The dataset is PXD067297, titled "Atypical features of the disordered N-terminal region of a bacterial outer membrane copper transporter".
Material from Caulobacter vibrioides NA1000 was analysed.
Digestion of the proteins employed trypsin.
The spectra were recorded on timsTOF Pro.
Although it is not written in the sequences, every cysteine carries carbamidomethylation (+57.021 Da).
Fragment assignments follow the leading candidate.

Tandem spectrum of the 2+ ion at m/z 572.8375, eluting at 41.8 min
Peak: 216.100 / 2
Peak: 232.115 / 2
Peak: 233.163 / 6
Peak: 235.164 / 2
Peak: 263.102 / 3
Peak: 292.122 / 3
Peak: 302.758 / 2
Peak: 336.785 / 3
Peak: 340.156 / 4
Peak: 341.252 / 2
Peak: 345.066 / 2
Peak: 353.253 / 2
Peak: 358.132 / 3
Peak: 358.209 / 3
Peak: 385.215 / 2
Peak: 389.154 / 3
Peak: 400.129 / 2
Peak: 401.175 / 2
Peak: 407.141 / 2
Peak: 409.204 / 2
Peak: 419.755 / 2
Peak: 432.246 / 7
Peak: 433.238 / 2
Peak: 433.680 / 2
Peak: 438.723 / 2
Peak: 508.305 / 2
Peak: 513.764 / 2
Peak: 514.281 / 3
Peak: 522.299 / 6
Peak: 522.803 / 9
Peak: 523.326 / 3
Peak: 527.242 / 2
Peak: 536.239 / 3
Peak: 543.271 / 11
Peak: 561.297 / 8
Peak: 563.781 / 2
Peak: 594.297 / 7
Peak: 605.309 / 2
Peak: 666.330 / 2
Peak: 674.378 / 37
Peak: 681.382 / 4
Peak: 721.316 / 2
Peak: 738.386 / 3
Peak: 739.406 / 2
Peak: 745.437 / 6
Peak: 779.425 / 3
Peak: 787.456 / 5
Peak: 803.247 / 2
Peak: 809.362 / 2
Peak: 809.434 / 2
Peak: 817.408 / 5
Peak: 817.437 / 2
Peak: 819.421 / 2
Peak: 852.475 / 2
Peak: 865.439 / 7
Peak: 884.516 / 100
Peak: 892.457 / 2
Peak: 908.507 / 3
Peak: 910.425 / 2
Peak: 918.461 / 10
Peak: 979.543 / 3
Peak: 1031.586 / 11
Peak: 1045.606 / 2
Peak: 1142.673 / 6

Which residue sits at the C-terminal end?
Lysine, symbol K.

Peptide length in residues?
Length: 11 residues.

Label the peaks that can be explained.
  233.163 a(2)
  358.209 b(3)
  433.238 y(5)
  561.297 y(6)
  674.378 y(7)
  787.456 y(8)
  884.516 y(9)
  1031.586 y(10)

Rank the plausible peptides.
{"LFPLIQASAGK": 0.99}

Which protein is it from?
NADH-quinone oxidoreductase chain L (nuoL, A0A0H3C8S0), residues 201 to 211.

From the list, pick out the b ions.
b3.

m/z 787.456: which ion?
m/z 787.456 = y(8); the last 8 residues (LIQASAGK), charge 1+.